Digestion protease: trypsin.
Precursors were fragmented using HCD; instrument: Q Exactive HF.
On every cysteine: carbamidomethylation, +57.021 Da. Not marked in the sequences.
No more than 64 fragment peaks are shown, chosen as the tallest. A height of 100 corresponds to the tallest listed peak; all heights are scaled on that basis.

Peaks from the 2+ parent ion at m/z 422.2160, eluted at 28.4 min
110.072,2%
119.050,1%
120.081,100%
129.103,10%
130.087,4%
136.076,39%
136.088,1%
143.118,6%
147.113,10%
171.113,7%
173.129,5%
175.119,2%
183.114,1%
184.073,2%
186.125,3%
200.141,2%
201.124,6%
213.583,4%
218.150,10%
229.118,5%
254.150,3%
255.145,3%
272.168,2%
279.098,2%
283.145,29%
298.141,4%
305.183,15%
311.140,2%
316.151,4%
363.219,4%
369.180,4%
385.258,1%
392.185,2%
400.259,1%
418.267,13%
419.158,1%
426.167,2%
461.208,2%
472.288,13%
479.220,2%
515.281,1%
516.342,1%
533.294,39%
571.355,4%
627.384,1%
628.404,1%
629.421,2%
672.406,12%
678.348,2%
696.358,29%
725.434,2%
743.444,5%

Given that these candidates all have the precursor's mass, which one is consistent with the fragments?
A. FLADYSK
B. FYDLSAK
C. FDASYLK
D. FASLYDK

The peptide is FYDLSAK (B).

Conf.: firm
Peak assignments: 120.081 (imm(F)), 136.076 (imm(Y)), 533.294 (y5), 283.145 (a2), 696.358 (y6), 305.183 (y3), 418.267 (y4), 218.150 (y2), 147.113 (y1), 129.103 (y1-H2O), 201.124 (y2-NH3), 229.118 (DL internal), 298.141 (DLS-H2O internal), 130.087 (y1-NH3), 316.151 (DLS internal), 311.140 (b2), 279.098 (YD internal), 426.167 (b3), 200.141 (y2-H2O), 392.185 (YDL internal), 678.348 (y6-H2O), 515.281 (y5-H2O), 400.259 (y4-H2O)